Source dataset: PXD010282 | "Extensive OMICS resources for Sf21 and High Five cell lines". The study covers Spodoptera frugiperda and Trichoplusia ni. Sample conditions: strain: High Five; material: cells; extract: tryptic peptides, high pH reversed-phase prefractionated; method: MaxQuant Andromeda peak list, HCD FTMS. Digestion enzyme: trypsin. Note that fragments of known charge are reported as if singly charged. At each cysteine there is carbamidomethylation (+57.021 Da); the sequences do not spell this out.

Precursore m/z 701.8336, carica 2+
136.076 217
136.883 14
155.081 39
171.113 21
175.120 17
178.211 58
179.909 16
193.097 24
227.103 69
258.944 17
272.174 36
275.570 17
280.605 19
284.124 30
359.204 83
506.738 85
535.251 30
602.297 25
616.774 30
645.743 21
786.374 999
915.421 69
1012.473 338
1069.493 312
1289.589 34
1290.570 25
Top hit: IGYGPEPSQDSPR
ID confidence: high
Close rivals: none in contention
Formula: C60H91N17O22; Calculated monoisotopic mass: 1401.6525 Da; Bonds covered: 10 of 12; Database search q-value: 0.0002; Taxon: Trichoplusia ni; Order not shown by the fragments: P7-S8, Q9-D10
Assigned peaks: 136.076 -> imm(Y); 155.081 -> int. GP; 171.113 -> b2; 175.120 -> y1; 227.103 -> int. PE; 272.174 -> y2; 284.124 -> int. GPE; 359.204 -> y3; 506.738 -> y9^2+; 535.251 -> y10^2+; 602.297 -> y5; 616.774 -> y11^2+; 786.374 -> y7; 915.421 -> y8; 1012.473 -> y9; 1069.493 -> y10; 1289.589 -> y12